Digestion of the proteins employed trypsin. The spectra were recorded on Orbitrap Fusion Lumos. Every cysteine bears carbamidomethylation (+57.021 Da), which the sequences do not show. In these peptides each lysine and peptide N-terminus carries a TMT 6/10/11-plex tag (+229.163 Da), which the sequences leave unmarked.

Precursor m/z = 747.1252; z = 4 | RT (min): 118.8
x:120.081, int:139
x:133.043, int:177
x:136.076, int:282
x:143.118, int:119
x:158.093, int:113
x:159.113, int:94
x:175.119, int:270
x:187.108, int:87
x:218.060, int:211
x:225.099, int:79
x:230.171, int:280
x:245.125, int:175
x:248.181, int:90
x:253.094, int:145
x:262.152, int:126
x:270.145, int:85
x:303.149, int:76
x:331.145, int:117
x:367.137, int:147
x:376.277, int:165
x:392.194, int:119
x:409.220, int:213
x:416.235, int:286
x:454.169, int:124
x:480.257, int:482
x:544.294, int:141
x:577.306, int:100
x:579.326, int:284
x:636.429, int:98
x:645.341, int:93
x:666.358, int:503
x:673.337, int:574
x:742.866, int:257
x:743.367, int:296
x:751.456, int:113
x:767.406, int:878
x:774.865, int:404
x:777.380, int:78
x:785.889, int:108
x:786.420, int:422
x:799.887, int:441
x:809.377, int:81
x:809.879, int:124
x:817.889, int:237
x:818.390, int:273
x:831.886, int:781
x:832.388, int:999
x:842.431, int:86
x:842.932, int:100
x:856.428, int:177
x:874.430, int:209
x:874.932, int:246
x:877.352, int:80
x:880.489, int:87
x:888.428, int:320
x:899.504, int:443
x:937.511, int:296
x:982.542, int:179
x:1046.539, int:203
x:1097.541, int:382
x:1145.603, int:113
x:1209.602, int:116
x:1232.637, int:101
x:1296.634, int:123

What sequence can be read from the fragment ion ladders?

The neutral mass is 2984.472 Da for the 4+ precursor at m/z 747.1252.

y series, reading in from the C-terminus, initial value water plus a proton (19.018):
y1 175.119: +156.101 = R
y2 262.152: +87.033 = S
y3 409.220: +147.068 = F
y4 480.257: +71.037 = A
y5 579.326: +99.069 = V
y6 666.358: +87.032 = S
y7 767.406: +101.048 = T
y8 880.489: +113.083 = L/I
y9 937.511: +57.022 = G
y10 1097.541: +160.030 = C(+57.02)
Whole peptide (MH+) minus the last y ion: 1887.94 = a stretch of undetermined residues

Beginning at a proton (1.007), read the b ions from the N-terminus:
b ion 416.235: +415.228 = a mass that would fit W, or A + D, or E + G, after taking off the terminal +229.16
b ion 544.294: +128.059 = Q
b ion 673.337: +129.043 = E
b ion 786.420: +113.083 = L/I
b ion 899.504: +113.084 = L/I
b ion 1046.539: +147.035 = M(+15.99)
b ion 1209.602: +163.063 = Y
b ion 1296.634: +87.032 = S

b 1296.634 plus y 1097.541 differs from the neutral mass plus two protons by 592.31 = a stretch of undetermined residues

That gives [415.228]QELLM[Oxidation]YS[592.31]CGLTSVAFSR; these steps do not settle the rest. L stands for leucine or isoleucine, which have the same mass.

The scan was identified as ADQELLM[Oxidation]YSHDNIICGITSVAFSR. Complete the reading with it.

415.228 = [TMT6plex]-AD (calculated 415.227)
592.31 = HDNII (calculated 592.297)
The peptide's calculated mass is 2984.457 Da.

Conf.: confident, 99%
Assignments:
175.119  y1
262.152  y2
409.220  y3
480.257  y4
579.326  y5
666.358  y6
767.406  y7
880.489  y8
937.511  y9
1097.541  y10
416.235  b2
544.294  b3
673.337  b4
786.420  b5
899.504  b6
1046.539  b7
1209.602  b8
1296.634  b9
774.865  b11^2
831.886  b12^2
888.428  b13^2
158.093  y1-NH3
245.125  y2-NH3
392.194  y3-NH3
982.542  b7-CH4SO
1145.603  b8-CH4SO
1232.637  b9-CH4SO
645.341  a4
742.866  prec-NH3^4
159.113  int. SV-CO
187.108  int. SV
218.060  int. CG
225.099  int. SH
253.094  int. HD
331.145  int. ICG
367.137  int. HDN
454.169  int. SHDN
120.081  imm F
133.043  imm C(cam)
136.076  imm Y
230.171  intact tag
832.388  b12^2 M+1